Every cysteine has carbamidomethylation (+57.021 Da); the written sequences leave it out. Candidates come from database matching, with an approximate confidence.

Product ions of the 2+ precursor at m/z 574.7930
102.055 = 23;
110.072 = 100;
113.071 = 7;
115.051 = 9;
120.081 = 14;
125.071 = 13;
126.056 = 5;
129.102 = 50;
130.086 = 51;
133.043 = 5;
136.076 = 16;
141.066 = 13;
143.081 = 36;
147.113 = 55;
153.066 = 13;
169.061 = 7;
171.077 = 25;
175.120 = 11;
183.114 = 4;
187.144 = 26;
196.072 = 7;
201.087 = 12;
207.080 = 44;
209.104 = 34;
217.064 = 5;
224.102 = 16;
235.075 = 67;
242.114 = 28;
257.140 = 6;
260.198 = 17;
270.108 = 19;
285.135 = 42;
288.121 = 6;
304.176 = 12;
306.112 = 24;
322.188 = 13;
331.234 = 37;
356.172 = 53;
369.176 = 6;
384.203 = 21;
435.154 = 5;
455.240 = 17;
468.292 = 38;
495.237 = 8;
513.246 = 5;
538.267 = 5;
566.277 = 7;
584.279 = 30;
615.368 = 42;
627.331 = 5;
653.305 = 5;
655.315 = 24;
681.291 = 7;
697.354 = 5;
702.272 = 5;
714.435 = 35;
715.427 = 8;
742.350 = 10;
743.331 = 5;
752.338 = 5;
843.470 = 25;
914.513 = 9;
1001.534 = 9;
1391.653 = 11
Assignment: M[Oxidation]SAEVFHALK (very strong)
Mods: oxidation on M1
Mass error: +1.6 ppm
Intensity explained: 74%
Bonds covered: 9 of 9
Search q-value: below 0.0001
Protein: Enolase (eno, A0AAE6M6D2)
Measured neutral mass: 1147.571 Da
Order not fixed by the main ion series: none
Assignments: 147.113 (y1); 260.198 (y2); 331.234 (y3); 468.292 (y4); 615.368 (y5); 714.435 (y6); 843.470 (y7); 914.513 (y8); 1001.534 (y9); 235.075 (b2); 306.112 (b3); 435.154 (b4); 681.291 (b6); 129.102 (y1-H2O); 130.086 (y1-NH3); 171.077 (b2-CH4SO); 217.064 (b2-H2O); 242.114 (b3-CH4SO); 207.080 (a2); 566.277 (precursor-NH3 2+); 201.087 (internal-AE); 209.104 (internal-HA); 257.140 (internal-FH-CO); 270.108 (internal-SAE-H2O); 285.135 (internal-FH); 288.121 (internal-SAE); 322.188 (internal-HAL); 356.172 (internal-FHA); 384.203 (internal-VFH); 455.240 (internal-VFHA); 513.246 (internal-EVFH); 102.055 (Imm-E); 110.072 (Imm-H); 120.081 (Imm-F)

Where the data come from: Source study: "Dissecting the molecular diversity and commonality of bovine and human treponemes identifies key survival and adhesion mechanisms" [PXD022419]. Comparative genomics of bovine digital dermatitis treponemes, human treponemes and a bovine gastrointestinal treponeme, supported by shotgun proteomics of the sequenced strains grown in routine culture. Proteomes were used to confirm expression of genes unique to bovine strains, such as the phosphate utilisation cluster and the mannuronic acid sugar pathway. Sample conditions: material: cell pellet. The enzyme used for digestion was trypsin. Mass spectrometer: Q Exactive.